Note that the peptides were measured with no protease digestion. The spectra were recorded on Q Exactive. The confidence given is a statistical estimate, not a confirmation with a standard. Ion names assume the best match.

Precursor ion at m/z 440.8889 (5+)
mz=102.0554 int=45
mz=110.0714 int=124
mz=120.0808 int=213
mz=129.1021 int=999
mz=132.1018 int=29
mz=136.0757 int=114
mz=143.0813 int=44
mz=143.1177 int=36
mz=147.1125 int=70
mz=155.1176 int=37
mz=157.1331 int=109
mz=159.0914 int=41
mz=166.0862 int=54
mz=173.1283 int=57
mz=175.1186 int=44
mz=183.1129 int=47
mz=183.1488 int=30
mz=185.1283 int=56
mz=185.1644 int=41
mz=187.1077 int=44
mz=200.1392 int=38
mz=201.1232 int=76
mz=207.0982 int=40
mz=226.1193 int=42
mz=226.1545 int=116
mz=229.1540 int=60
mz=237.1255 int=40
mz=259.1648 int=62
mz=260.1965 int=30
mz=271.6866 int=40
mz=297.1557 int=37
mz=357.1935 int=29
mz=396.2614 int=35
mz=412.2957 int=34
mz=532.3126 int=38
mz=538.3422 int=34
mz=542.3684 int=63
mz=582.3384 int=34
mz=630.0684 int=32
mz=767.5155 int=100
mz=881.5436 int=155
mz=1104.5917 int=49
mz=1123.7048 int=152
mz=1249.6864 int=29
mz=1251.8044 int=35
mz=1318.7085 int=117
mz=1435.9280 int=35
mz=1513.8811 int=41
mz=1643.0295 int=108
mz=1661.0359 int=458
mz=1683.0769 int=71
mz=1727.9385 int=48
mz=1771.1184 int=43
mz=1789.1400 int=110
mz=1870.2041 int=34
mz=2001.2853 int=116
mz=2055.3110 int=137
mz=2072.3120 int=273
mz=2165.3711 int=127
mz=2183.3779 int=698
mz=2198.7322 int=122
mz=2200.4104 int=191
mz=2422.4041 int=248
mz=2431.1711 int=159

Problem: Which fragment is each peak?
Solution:
- y1+, 147.1125
- y2+, 260.1965
- y5+, 542.3684
- y5++, 271.6866
- y7+, 767.5155
- y10+, 1123.7048
- y11+, 1251.8044
- y13+, 1435.9280
- y15+, 1661.0359
- y16+, 1789.1400
- y17+++, 630.0684
- y18+, 2001.2853
- y19+, 2072.3120
- b2+, 200.1392
- b4+, 412.2957
- y1-H2O+, 129.1021
- y8-NH3+, 881.5436
- y19-NH3+, 2055.3110
- b2-NH3+, 183.1129
- parent+, 2200.4104
- internal PQA, 297.1557
- internal PKM, 357.1935
- internal GPKL, 396.2614

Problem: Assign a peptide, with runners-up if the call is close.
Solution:
#1 KALVKPQAIKPKMPKGPKLK, probability 99%

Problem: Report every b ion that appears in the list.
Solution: b2 and b4.

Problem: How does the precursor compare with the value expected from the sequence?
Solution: A theoretical m/z of 440.8876 puts the error at +2.9 ppm.

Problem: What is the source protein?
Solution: Large ribosomal subunit protein eL29 (Rpl29, P47915), residues 73 to 92 (shared; other genes: 1).